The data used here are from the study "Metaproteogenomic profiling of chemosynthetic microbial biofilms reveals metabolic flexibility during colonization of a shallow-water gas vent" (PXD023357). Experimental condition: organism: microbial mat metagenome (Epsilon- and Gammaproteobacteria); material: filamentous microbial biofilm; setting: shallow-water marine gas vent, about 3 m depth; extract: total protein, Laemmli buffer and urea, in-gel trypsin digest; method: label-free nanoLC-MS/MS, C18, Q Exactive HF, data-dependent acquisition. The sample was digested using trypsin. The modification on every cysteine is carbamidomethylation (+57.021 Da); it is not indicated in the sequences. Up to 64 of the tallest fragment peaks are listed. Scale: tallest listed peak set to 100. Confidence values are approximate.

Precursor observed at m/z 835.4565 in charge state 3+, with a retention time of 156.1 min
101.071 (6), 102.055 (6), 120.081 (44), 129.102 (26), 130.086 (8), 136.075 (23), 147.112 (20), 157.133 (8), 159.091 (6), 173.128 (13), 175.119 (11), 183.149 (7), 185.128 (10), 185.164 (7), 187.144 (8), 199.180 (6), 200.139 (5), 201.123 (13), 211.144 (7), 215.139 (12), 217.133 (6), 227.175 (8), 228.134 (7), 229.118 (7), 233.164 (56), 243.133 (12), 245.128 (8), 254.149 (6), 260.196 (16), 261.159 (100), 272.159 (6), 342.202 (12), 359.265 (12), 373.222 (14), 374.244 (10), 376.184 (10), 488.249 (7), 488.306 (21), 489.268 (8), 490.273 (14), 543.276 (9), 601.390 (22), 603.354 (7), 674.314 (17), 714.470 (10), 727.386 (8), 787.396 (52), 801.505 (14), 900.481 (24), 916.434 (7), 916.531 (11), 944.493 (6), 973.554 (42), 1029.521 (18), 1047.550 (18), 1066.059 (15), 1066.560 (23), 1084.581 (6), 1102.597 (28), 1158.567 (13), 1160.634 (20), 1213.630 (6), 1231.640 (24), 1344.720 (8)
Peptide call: LFIPFKDGEIIEEGDSIIEVIK (confident)
Explained intensity: 72%; Bonds covered: 15 of 21; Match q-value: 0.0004; Neutral mass: 2503.348 Da; Residues whose order the peaks leave open: L1-F2, P4-E9
Marked peaks: y1 = 147.112 | y2 = 260.196 | y3 = 359.265 | y4 = 488.306 | y5 = 601.390 | y6 = 714.470 | y7 = 801.505 | y8 = 916.531 | y9 = 973.554 | y10 = 1102.597 | y11 = 1231.640 | y12 = 1344.720 | y19(2+) = 1066.059 | b2 = 261.159 | b3 = 374.244 | b9 = 1047.550 | b10 = 1160.634 | y1-18 = 129.102 | y1-17 = 130.086 | y10-18 = 1084.581 | y11-18 = 1213.630 | a2 = 233.164 | int. SI-28 = 173.128 | int. IP-28 = 183.149 | int. II-28 = 199.180 | int. SI = 201.123 | int. IP = 211.144 | int. EI-28 = 215.139 | int. PF-28 = 217.133 | int. II = 227.175 | int. EV = 229.118 | int. EI = 243.133 | int. PF = 245.128 | int. IEV = 342.202 | int. PFK = 373.222 | int. PFKD = 488.249 | int. PFKDGE = 674.314 | E immonium = 102.055 | F immonium = 120.081 | y19(2+)+i = 1066.560